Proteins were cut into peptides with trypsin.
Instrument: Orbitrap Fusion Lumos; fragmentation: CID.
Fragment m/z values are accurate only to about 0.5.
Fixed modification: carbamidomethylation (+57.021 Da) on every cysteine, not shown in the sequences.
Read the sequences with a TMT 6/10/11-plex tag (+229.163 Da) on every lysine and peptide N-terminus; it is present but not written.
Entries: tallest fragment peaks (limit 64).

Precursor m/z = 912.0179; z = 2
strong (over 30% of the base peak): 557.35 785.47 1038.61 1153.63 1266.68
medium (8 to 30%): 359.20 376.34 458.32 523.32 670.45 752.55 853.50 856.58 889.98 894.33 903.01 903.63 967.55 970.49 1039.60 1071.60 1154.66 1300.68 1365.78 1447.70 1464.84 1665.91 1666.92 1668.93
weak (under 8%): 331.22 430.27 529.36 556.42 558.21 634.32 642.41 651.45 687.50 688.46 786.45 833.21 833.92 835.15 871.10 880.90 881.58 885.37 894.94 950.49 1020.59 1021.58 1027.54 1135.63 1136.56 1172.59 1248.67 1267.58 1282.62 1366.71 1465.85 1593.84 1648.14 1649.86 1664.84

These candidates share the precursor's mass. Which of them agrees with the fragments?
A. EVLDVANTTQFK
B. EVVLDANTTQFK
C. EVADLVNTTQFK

(B)

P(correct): 0.99
Interpreted peaks: a1+ 331.22 | b1+ 359.20 | y1+ 376.34 | a2+ 430.27 | b2+ 458.32 | y2+ 523.32 | a3+ 529.36 | b3+ 557.35 | b3+ 13C 558.21 | a4+ 642.41 | y3+ 651.45 | b4+ 670.45 | y4+ 752.55 | b5+ 785.47 | b5+ 13C 786.45 | y5+ 853.50 | b6+ 856.58 | precursor-H2O++ 903.01 | y6-NH3+ 950.49 | y6+ 967.55 | b7+ 970.49 | y7-H2O+ 1020.59 | y7+ 1038.61 | y7+ 13C 1039.60 | b8+ 1071.60 | y8-H2O+ 1135.63 | y8-NH3+ 1136.56 | y8+ 1153.63 | b9+ 1172.59 | y9-H2O+ 1248.67 | y9+ 1266.68 | y9+ 13C 1267.58 | b10-H2O+ 1282.62 | b10+ 1300.68 | y10+ 1365.78 | y10+ 13C 1366.71 | b11+ 1447.70 | y11+ 1464.84 | y11+ 13C 1465.85